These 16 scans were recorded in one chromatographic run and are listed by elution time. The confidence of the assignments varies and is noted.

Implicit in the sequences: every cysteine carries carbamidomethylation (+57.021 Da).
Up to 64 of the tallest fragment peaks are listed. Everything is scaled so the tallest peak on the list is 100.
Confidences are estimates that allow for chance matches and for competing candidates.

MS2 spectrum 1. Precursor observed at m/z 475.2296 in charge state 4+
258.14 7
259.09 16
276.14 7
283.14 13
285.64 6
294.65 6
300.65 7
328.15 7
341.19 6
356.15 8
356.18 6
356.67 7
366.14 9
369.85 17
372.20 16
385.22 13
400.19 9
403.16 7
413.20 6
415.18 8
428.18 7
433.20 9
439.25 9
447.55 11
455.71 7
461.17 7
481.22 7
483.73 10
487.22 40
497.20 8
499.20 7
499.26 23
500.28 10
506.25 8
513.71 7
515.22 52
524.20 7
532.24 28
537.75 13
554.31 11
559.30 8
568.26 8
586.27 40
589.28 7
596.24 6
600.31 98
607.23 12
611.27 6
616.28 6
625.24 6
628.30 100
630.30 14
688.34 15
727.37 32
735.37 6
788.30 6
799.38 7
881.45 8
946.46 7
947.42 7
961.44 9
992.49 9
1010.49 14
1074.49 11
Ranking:
#1 IDRNEVPEEQEHM[+15.9949]KK - 0.99
Calculated monoisotopic mass: 1896.9000 Da
Explained intensity: 49%
Cleavages seen: 7 of 14
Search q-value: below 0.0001
Residues whose order the peaks leave open: I1-R3, E8-Q10, H12-K15
Marked peaks: 559.30 = y4, 688.34 = y5, 1074.49 = y8, 537.75 = y8^2+, 586.27 = y9^2+, 385.22 = b3, 499.26 = b4, 628.30 = b5, 727.37 = b6, 400.19 = y6-NH3^2+, 881.45 = y7-CH4SO, 1010.49 = y8-CH4SO, 611.27 = b5-NH3, 600.31 = a5, 515.22 = internal-DRNE

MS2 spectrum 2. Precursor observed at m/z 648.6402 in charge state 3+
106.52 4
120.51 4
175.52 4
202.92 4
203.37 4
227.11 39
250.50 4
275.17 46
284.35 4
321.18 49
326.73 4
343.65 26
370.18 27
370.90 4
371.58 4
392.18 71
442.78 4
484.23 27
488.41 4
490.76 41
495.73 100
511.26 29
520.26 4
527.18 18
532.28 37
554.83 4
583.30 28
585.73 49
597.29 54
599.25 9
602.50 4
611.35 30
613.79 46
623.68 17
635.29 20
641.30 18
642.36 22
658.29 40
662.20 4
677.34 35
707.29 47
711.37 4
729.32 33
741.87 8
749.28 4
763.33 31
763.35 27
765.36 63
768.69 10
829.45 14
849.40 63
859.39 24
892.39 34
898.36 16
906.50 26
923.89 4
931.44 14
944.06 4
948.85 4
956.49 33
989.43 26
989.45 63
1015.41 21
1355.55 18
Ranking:
#1 M[+15.9949]VSQSHAVVPEGADKGCR - 0.99
Calculated monoisotopic mass: 1942.8989 Da
Explained intensity: 21%
Cleavages seen: 9 of 17
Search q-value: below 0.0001
Residues whose order the peaks leave open: M1-V2, S3-Q4, S5-H6, A7-V9, G12-A13, G16-R18
Marked peaks: 392.18 = y3, 520.26 = y4, 635.29 = y5, 763.35 = y7, 892.39 = y8, 989.45 = y9, 741.87 = y14^2+, 849.40 = y16^2+, 343.65 = b6^2+

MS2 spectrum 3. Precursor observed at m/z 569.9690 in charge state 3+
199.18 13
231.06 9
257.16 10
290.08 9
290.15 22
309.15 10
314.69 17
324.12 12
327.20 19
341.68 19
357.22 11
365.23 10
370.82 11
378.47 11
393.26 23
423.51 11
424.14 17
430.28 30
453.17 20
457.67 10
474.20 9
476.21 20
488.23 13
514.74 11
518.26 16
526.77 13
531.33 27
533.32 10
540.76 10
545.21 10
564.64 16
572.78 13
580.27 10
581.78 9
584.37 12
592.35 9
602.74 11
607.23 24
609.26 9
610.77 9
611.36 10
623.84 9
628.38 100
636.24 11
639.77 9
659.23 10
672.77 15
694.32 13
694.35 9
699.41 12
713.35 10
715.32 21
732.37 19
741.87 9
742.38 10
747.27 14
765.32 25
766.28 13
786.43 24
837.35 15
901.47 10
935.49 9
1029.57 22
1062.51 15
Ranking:
#1 LIGHEEKDSAPTGVVR - 0.90
Calculated monoisotopic mass: 1706.8951 Da
Explained intensity: 31%
Cleavages seen: 6 of 15
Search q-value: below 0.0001
Residues whose order the peaks leave open: L1-E6, D8-S9, G13-R16
Marked peaks: 430.28 = y4, 531.33 = y5, 628.38 = y6, 314.69 = y6^2+, 699.41 = y7, 901.47 = y9, 1029.57 = y10, 257.16 = y2-NH3, 611.36 = y6-NH3, 732.37 = y14-H2O^2+, 1062.51 = b10-H2O, 357.22 = internal-TGVV, 453.17 = internal-GHEE

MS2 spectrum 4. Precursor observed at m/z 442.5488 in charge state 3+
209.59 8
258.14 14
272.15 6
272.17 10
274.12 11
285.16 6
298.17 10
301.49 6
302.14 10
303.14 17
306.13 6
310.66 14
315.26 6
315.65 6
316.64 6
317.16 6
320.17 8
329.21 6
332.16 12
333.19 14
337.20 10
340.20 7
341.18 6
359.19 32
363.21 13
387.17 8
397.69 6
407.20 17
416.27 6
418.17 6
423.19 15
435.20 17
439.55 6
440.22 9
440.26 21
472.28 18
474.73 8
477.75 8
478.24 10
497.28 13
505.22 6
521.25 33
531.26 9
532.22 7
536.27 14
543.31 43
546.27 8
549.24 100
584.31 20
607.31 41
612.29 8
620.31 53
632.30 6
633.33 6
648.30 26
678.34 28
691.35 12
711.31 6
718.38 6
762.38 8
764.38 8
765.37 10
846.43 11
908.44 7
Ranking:
#1 YRDNVAALM[+15.9949]EK - 0.90
Calculated monoisotopic mass: 1324.6445 Da
Explained intensity: 58%
Cleavages seen: 7 of 10
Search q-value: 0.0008
Residues whose order the peaks leave open: Y1-R2, M9-K11
Marked peaks: 423.19 = y3, 536.27 = y4, 607.31 = y5, 678.34 = y6, 320.17 = b2, 435.20 = b3, 549.24 = b4, 648.30 = b5, 258.14 = y2-H2O, 359.19 = y3-CH4SO, 472.28 = y4-CH4SO, 543.31 = y5-CH4SO, 303.14 = b2-NH3, 418.17 = b3-NH3, 209.59 = b3-NH3^2+, 532.22 = b4-NH3, 315.65 = b5-H2O^2+, 407.20 = a3, 521.25 = a4, 620.31 = a5, 332.16 = internal-ALM[+15.9949]

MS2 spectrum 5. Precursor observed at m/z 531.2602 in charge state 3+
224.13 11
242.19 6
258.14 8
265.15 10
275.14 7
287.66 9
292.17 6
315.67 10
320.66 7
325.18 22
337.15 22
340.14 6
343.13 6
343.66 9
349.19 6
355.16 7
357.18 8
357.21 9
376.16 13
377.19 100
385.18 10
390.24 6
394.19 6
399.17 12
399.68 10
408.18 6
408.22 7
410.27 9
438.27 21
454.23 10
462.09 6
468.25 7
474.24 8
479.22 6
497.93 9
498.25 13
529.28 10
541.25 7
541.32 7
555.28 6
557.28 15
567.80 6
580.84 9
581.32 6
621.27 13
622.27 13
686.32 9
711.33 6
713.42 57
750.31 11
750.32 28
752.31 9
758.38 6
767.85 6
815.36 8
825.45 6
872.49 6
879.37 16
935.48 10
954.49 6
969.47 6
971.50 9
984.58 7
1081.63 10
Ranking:
#1 RYGPM[+15.9949]EEPQVIEK - 0.90
Calculated monoisotopic mass: 1590.7712 Da
Explained intensity: 49%
Cleavages seen: 5 of 12
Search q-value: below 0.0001
Residues whose order the peaks leave open: R1-G3, P8-K13
Marked peaks: 713.42 = y6, 357.21 = y6^2+, 971.50 = y8, 377.19 = b3, 474.24 = b4, 621.27 = b5, 750.32 = b6, 879.37 = b7, 258.14 = y2-H2O, 825.45 = y7-NH3, 954.49 = y8-NH3, 557.28 = b5-CH4SO, 686.32 = b6-CH4SO, 815.36 = b7-CH4SO, 292.17 = a2, 337.15 = internal-EPQ-H2O, 355.16 = internal-EPQ, 438.27 = internal-PQVI, 454.23 = internal-EPQV

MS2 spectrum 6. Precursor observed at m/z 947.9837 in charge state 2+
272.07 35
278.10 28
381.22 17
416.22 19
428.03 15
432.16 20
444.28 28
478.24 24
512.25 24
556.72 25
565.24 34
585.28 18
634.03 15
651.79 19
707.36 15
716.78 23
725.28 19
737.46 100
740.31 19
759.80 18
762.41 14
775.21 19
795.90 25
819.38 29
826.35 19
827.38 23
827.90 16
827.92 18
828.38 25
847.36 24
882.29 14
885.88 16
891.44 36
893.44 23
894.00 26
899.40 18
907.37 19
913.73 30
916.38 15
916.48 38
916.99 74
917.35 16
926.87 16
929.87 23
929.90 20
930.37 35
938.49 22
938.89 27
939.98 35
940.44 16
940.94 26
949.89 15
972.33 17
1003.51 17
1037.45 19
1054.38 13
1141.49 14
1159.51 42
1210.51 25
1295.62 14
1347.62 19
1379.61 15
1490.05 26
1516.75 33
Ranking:
#1 LKPQENGM[+15.9949]EDPPVSLPK - 0.90
Calculated monoisotopic mass: 1893.9506 Da
Explained intensity: 13%
Cleavages seen: 4 of 16
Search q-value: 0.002
Residues whose order the peaks leave open: P3-D10, P11-V13, S14-K17
Marked peaks: 444.28 = y4, 737.46 = y7, 827.38 = y15^2+, 891.44 = y16^2+, 1141.49 = b10-NH3

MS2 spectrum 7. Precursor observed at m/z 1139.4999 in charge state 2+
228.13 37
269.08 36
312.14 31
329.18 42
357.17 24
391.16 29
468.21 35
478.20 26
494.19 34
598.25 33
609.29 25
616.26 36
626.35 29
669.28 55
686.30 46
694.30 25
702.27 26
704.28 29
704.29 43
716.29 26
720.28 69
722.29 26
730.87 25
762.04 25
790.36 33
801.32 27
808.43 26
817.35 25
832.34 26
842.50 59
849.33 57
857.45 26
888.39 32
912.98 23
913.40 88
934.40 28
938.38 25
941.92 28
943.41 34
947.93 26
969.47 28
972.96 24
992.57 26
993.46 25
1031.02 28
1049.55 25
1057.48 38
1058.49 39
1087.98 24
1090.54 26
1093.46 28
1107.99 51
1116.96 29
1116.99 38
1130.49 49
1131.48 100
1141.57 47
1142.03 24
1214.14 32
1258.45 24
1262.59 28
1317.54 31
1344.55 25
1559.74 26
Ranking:
#1 LNEGNSAM[+15.9949]ANGIEKEPEAQEM - 0.70
#2 LNEGNSAMANGIEKEPEAQEM[+15.9949] - 0.15
Too few site-determining ions to place the modification firmly.
Marked peaks (first sequence): 478.20 = y4, 704.29 = y6, 228.13 = b2, 357.17 = b3, 686.30 = b7, 943.41 = y8-H2O, 598.25 = b6-NH3, 669.28 = b7-NH3, 329.18 = a3, 1130.49 = prec-H2O^2+

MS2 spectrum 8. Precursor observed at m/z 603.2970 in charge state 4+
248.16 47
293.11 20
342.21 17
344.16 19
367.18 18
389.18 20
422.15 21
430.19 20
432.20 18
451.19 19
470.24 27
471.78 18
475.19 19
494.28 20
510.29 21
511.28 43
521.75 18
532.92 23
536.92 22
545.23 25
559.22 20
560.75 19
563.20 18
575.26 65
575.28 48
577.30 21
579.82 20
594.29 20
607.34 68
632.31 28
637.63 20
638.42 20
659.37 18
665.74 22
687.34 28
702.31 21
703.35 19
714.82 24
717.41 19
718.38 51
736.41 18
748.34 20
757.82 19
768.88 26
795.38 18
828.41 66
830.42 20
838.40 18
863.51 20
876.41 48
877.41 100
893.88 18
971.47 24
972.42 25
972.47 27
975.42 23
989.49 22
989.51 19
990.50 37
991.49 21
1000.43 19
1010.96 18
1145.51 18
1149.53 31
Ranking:
#1 KLGEM[+15.9949]WNNLSDNEKQPYVTK - 0.90
Calculated monoisotopic mass: 2409.1635 Da
Explained intensity: 19%
Cleavages seen: 6 of 19
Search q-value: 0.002
Residues whose order the peaks leave open: K1-M5, W6-E13, Y17-V18, T19-K20
Marked peaks: 248.16 = y2, 510.29 = y4, 607.34 = y5, 863.51 = y7, 575.28 = b5, 838.40 = b14^2+, 717.41 = y6-H2O, 718.38 = y6-NH3, 972.42 = b8-NH3

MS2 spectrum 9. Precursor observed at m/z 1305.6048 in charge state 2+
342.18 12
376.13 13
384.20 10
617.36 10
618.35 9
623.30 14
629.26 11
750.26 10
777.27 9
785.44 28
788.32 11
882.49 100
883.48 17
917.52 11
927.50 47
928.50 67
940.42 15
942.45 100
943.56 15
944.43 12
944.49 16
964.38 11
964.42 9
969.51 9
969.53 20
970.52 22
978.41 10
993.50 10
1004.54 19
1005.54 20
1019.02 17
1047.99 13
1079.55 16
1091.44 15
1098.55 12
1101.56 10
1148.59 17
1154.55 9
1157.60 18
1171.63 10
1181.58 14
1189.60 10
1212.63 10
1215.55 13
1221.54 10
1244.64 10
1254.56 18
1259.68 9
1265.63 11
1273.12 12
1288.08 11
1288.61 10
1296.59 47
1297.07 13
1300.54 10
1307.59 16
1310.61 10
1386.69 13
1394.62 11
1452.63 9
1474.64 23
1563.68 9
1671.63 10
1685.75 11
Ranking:
#1 ALSEDSGQTSDSSTSSTSPPADIELK - 0.90
Calculated monoisotopic mass: 2609.1828 Da
Explained intensity: 26%
Cleavages seen: 8 of 25
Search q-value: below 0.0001
Residues whose order the peaks leave open: A1-D5, S6-D11, S12-T14, S16-T17, P20-A21, D22-K26
Marked peaks: 617.36 = y5, 785.44 = y7, 882.49 = y8, 969.53 = y9, 1157.60 = y11, 1244.64 = y12, 1047.99 = y21^2+, 1091.44 = b11, 1296.59 = prec-H2O^2+, 1297.07 = prec-NH3^2+, 623.30 = internal-PPADIE

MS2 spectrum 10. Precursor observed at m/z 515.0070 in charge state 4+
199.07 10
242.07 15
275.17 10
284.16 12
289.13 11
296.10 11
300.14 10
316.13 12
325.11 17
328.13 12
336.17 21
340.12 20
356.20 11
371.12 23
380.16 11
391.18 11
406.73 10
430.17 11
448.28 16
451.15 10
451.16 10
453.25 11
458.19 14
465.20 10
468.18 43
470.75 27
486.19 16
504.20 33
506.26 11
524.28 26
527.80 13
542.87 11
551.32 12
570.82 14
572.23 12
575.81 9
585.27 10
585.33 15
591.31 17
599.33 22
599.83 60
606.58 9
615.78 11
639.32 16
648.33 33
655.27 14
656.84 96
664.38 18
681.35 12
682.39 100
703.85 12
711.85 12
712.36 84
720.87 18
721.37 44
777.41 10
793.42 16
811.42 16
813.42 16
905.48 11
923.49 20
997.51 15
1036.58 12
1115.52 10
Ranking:
#1 SQGGSSLQDGSLELMVHRR - 0.90
Calculated monoisotopic mass: 2056.0120 Da
Explained intensity: 33%
Cleavages seen: 6 of 18
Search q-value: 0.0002
Residues whose order the peaks leave open: S1-S6, S11-L12, E13-R19
Marked peaks: 470.75 = y7^2+, 570.82 = y9^2+, 599.33 = y10^2+, 656.84 = y11^2+, 720.87 = y12^2+, 777.41 = y13^2+, 504.20 = b6, 681.35 = y5-NH3, 923.49 = y7-NH3, 1036.58 = y8-NH3, 648.33 = y11-NH3^2+, 711.85 = y12-H2O^2+, 712.36 = y12-NH3^2+, 199.07 = b2-NH3, 486.19 = b6-H2O

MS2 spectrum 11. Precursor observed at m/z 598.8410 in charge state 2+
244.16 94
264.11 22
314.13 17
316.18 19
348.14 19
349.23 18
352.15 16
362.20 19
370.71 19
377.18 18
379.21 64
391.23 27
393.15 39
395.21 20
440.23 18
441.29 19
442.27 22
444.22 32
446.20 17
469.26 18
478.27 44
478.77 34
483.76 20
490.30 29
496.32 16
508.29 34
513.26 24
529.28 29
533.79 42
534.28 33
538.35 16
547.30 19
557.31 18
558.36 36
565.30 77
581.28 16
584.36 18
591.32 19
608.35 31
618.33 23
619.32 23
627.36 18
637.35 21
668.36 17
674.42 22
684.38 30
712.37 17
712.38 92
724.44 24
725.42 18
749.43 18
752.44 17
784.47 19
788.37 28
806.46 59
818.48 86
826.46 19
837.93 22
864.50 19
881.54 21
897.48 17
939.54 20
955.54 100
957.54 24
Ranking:
#1 LQHGSILGFPK - 0.99
Calculated monoisotopic mass: 1195.6713 Da
Explained intensity: 34%
Cleavages seen: 6 of 10
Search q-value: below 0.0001
Residues whose order the peaks leave open: L1-Q2, G4-S5, P10-K11
Marked peaks: 244.16 = y2, 391.23 = y3, 674.42 = y6, 818.48 = y8, 955.54 = y9, 478.27 = y9^2+, 379.21 = b3, 749.43 = b7, 806.46 = b8, 469.26 = y9-H2O^2+, 533.79 = y10-NH3^2+, 618.33 = b6-H2O, 619.32 = b6-NH3, 395.21 = internal-HGSI

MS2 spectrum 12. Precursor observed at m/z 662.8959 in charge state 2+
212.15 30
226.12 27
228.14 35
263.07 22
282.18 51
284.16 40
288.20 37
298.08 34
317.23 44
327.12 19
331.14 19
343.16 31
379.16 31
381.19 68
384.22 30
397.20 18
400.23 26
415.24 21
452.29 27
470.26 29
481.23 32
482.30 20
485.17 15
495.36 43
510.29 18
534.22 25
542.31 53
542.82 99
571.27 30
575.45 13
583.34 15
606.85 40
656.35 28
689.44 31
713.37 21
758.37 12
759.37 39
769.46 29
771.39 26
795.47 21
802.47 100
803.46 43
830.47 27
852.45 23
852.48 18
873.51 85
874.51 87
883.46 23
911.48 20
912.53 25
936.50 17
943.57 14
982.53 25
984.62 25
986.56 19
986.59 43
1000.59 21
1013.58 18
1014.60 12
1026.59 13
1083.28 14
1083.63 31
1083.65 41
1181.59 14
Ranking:
#1 LGAPLADIKGELK - 0.90
Calculated monoisotopic mass: 1323.7762 Da
Explained intensity: 19%
Cleavages seen: 4 of 12
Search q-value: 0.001
Residues whose order the peaks leave open: L1-A3, D7-K13
Marked peaks: 802.47 = y7, 873.51 = y8, 986.59 = y9, 1083.65 = y10, 452.29 = b5, 874.51 = y8 isotope

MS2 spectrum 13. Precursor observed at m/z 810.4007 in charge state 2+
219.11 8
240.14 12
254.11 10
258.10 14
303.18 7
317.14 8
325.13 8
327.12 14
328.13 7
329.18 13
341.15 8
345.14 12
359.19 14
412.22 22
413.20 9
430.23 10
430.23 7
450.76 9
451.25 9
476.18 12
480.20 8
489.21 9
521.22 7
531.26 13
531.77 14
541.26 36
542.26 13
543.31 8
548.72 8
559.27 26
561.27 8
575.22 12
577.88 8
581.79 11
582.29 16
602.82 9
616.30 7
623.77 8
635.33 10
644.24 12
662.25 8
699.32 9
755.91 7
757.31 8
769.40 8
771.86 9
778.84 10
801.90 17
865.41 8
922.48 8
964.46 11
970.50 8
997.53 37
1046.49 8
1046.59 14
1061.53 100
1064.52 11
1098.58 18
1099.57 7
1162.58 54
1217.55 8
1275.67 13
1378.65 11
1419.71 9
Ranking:
#1 AEGSITPM[+15.9949]ETEGLLR - 0.90
Calculated monoisotopic mass: 1618.7872 Da
Explained intensity: 45%
Cleavages seen: 6 of 14
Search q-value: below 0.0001
Residues whose order the peaks leave open: A1-E2, M8-R15
Marked peaks: 964.46 = y8, 1061.53 = y9, 531.26 = y9^2+, 1162.58 = y10, 581.79 = y10^2+, 1275.67 = y11, 1419.71 = y13, 258.10 = b3, 345.14 = b4, 559.27 = b6, 997.53 = y9-CH4SO, 1098.58 = y10-CH4SO, 327.12 = b4-H2O, 541.26 = b6-H2O, 801.90 = prec-NH3^2+

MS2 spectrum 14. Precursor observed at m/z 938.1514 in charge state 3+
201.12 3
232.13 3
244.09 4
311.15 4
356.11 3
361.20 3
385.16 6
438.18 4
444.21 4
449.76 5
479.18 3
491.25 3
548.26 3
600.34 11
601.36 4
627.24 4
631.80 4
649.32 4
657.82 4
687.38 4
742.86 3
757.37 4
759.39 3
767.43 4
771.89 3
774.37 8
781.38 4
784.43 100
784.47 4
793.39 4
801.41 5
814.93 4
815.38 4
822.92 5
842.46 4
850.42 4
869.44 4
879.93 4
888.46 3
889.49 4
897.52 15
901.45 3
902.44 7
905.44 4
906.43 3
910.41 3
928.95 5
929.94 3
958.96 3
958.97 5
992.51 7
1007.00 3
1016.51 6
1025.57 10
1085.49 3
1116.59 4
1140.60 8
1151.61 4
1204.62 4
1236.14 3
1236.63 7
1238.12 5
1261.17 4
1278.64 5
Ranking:
#1 EVLGDM[+15.9949]LLTKPTEASADQLPSPSQLR - 0.90
Calculated monoisotopic mass: 2811.4324 Da
Explained intensity: 45%
Cleavages seen: 9 of 25
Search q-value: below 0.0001
Residues whose order the peaks leave open: E1-L7, L8-K10, P11-S15, P22-R26
Marked peaks: 600.34 = y5, 687.38 = y6, 784.43 = y7, 897.52 = y8, 1025.57 = y9, 1140.60 = y10, 774.37 = b7, 1116.59 = b10, 801.41 = b15^2+, 869.44 = b8-H2O, 201.12 = a2, 244.09 = internal-DQ

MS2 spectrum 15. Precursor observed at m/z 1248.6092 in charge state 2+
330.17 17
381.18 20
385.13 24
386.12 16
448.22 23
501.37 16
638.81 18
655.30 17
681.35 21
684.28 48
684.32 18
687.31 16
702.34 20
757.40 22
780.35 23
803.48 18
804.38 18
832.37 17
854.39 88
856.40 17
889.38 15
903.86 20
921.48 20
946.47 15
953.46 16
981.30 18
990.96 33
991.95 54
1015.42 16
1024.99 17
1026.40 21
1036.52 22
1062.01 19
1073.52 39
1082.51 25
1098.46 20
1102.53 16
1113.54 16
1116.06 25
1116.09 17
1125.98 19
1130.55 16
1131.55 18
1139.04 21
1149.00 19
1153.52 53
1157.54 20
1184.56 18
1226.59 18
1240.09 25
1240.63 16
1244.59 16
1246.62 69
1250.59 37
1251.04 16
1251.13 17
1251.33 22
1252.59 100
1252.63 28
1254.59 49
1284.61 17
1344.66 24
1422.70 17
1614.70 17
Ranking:
#1 LAENSASSEELLVAEVGISDYGDK - 0.90
Calculated monoisotopic mass: 2495.1915 Da
Explained intensity: 28%
Cleavages seen: 7 of 23
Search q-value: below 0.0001
Residues whose order the peaks leave open: L1-E9, E10-L12, G17-I18, S19-K24
Marked peaks: 684.28 = y6, 854.39 = y8, 953.46 = y9, 1082.51 = y10, 1153.52 = y11, 1252.59 = y12, 889.38 = b9, 1244.59 = b12, 780.35 = y7-NH3, 655.30 = b7-H2O, 1226.59 = b12-H2O, 1240.09 = prec-NH3^2+

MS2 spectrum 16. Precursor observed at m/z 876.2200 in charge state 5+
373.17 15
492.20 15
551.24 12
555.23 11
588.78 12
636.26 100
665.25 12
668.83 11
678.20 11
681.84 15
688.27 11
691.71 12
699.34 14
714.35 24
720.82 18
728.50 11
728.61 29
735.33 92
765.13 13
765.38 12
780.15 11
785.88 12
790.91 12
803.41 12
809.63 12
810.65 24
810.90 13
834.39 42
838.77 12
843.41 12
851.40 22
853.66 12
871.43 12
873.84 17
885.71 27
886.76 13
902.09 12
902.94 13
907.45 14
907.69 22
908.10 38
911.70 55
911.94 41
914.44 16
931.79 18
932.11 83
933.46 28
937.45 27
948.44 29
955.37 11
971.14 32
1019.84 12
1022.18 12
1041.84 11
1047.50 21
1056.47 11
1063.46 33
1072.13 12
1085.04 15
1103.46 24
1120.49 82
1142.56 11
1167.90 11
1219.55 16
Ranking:
#1 LWDFRDPSIHSVNVFQGHTDTVTSAVFTVGDNVVSGSDDR - 0.90
Calculated monoisotopic mass: 4376.0734 Da
Explained intensity: 37%
Cleavages seen: 12 of 39
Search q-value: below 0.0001
Residues whose order the peaks leave open: L1-N13, V14-F15, Q16-V22, T23-F27, S35-G36, S37-R40
Marked peaks: 492.20 = y4, 636.26 = y6, 735.33 = y7, 834.39 = y8, 948.44 = y9, 1063.46 = y10, 1120.49 = y11, 1219.55 = y12, 937.45 = y27^3+, 907.45 = b15^2+, 851.40 = b22^3+, 1019.84 = b27^3+, 1103.46 = y11-NH3, 668.83 = b11-H2O^2+, 373.17 = internal-TVGD

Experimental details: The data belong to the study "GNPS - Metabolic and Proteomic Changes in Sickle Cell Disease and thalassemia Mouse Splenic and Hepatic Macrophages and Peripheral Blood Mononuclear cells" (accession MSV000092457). Biological source: Mus musculus. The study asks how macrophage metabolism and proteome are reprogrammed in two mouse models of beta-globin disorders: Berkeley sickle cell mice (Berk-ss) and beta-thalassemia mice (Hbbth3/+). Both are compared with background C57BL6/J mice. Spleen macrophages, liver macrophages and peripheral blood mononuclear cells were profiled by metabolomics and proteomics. The digesting enzyme was trypsin. The experiment used timsTOF Pro 2 as its mass spectrometer.